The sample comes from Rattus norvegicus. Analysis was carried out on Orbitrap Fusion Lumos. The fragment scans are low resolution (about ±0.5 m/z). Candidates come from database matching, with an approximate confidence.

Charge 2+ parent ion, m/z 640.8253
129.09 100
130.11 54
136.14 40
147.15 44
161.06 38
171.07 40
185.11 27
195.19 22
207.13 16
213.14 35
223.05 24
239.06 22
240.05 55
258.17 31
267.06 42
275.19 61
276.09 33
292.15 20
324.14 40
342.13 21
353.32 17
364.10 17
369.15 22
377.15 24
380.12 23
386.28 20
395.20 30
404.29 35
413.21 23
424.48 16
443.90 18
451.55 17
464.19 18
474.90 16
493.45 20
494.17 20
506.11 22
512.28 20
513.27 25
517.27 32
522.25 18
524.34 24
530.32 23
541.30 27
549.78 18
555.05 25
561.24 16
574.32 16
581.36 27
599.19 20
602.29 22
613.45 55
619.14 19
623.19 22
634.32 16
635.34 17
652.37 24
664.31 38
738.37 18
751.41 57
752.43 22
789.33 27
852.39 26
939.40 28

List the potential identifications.
(-nh3)-QTESTSFLEKK
Confidence: 99%

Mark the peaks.
147.15 = y1+ | 275.19 = y2+ | 404.29 = y3+ | 517.27 = y4+ | 664.31 = y5+ | 751.41 = y6+ | 852.39 = y7+ | 939.40 = y8+ | 213.14 = b2+ | 342.13 = b3+ | 530.32 = b5+ | 129.09 = y1-H2O+ | 386.28 = y3-H2O+ | 195.19 = b2-H2O+ | 324.14 = b3-H2O+ | 512.28 = b5-H2O+ | 599.19 = b6-H2O+ | 185.11 = a2+ | 752.43 = y6+ 13C

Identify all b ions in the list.
b2, b3 and b5.